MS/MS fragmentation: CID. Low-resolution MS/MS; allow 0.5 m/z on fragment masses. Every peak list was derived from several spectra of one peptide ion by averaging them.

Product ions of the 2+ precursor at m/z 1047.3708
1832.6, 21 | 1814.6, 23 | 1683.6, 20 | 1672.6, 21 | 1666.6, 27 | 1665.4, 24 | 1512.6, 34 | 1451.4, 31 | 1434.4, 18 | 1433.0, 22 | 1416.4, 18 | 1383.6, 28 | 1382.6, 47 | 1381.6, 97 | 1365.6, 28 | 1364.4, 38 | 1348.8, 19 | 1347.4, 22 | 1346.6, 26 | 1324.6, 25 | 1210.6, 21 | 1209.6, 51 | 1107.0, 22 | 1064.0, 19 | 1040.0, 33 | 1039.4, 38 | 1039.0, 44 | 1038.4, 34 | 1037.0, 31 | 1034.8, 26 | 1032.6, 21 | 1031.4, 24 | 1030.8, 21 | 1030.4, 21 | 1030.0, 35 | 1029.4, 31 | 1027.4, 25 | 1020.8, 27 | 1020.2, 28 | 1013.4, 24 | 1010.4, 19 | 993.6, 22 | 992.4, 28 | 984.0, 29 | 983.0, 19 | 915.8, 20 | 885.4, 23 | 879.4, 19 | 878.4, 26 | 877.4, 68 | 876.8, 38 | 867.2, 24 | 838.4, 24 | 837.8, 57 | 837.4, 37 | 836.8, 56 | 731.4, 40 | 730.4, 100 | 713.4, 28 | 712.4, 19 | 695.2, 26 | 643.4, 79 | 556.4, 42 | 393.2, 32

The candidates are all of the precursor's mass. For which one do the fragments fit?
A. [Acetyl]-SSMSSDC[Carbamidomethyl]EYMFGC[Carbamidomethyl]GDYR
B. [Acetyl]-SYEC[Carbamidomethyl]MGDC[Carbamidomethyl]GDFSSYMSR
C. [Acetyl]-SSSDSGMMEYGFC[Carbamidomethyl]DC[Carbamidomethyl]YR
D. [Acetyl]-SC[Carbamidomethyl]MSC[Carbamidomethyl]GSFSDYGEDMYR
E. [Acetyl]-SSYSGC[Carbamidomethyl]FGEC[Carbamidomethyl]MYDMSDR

The answer is B. Ion matches (b and y): 1 for A, 18 for B, 2 for C, 5 for D and 1 for E.

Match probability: 99%
Peak labels:
393.2,y3
556.4,y4
643.4,y5
695.2,b5-H2O
712.4,y6-H2O
713.4,b5 or y6-NH3
730.4,y6
731.4,y6 isotope
836.8,y14++
867.2,b7-H2O
877.4,y7
878.4,y7 isotope
885.4,b7
983.0,y16++
992.4,y8
993.6,y8 isotope
1027.4,b8-H2O
1031.4,y9-H2O
1038.4,parent-H2O++
1209.6,y10
1210.6,y10 isotope
1324.6,y11
1346.6,b11-H2O
1347.4,b11-H2O isotope
1364.4,b11
1365.6,b11 isotope
1381.6,y12
1382.6,y12 isotope
1451.4,b12
1512.6,y13
1672.6,y14
1683.6,b14-H2O
1814.6,b15-H2O
1832.6,b15